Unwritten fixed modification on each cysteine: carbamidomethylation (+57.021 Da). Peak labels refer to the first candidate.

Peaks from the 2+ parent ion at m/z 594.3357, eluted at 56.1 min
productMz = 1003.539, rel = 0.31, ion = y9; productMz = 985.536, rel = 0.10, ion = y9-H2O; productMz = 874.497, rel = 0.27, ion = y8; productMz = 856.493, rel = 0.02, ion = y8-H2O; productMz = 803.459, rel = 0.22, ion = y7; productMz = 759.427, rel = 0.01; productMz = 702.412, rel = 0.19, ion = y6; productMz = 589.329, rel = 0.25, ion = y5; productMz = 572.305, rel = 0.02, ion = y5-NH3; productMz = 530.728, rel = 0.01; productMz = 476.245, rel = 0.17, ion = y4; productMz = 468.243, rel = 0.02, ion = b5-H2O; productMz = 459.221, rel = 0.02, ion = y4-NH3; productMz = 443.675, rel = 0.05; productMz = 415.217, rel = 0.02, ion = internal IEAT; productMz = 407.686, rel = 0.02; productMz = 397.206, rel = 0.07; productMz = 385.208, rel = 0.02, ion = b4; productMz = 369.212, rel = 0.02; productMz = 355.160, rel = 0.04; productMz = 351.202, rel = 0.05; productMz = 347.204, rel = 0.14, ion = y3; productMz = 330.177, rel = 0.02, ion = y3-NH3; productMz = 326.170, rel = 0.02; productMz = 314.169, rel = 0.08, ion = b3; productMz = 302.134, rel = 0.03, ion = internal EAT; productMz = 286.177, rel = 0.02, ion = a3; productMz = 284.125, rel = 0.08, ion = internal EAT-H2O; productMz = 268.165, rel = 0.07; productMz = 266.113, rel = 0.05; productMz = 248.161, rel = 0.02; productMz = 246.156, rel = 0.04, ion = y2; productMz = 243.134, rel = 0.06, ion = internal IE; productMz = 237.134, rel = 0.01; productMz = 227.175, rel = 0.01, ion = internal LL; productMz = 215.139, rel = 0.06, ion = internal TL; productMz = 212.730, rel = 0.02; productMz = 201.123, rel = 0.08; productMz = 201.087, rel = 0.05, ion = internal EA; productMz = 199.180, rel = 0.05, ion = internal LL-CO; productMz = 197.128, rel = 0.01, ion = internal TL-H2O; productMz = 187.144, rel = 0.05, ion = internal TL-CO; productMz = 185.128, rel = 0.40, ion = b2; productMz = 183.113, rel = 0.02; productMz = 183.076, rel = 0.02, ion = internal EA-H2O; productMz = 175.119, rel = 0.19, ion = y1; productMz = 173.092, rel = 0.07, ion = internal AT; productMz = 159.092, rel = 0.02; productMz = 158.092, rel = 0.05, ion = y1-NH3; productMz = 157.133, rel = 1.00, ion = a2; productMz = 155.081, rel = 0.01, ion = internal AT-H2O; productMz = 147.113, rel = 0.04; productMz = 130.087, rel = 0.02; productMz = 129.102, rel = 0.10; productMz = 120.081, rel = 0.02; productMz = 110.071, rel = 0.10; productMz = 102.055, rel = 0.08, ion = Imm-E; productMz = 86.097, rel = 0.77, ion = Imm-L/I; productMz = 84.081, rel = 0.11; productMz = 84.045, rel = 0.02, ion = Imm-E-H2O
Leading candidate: AIEATLLETAR (99%)
PTMs: none
Elemental formula: C51H90N14O18
Backbone bonds with an ion: 9 of 10
Neutral mass: 1186.657 Da
Stretches of unproven order: A1-I2

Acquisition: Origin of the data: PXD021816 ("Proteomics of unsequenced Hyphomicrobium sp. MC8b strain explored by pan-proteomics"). The sample under study is from Hyphomicrobium sp. MC8b. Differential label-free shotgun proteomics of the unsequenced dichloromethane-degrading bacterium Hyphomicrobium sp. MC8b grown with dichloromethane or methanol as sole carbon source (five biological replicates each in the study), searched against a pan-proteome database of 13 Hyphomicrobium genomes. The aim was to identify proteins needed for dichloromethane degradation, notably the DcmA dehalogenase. The sample: strain: MC8b; material: cells; medium: mineral minimal medium; time: exponential phase; genome: PRJEB40967. Cleaved with trypsin. The data come from Q Exactive HF.